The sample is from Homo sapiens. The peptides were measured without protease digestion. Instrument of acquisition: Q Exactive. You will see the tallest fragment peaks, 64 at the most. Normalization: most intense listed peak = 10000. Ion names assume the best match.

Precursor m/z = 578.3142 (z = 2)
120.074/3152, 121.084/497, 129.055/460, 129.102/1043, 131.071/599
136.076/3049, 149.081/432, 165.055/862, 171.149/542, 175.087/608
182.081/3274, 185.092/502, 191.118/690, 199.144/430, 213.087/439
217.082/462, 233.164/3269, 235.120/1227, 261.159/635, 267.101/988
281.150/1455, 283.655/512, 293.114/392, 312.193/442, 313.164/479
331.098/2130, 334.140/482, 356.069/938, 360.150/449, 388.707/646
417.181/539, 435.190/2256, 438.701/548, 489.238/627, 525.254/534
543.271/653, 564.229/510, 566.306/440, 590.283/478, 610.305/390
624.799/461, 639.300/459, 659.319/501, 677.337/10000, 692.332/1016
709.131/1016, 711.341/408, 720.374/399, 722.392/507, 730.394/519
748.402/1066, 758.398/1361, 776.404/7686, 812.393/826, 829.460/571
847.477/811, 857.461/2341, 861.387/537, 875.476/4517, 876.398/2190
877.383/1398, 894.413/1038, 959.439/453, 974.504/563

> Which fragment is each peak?
677.34,b6
776.40,b7
875.48,b8
182.08,y1
136.08,imm(Y)
857.46,b8-H2O
281.15,y2
758.40,b7-H2O
235.12,b2
847.48,a8
388.71,b7(2+)
171.15,int(VV-CO)
659.32,b6-H2O
199.14,int(VV)

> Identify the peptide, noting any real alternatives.
* HPLSNQVVVY 99%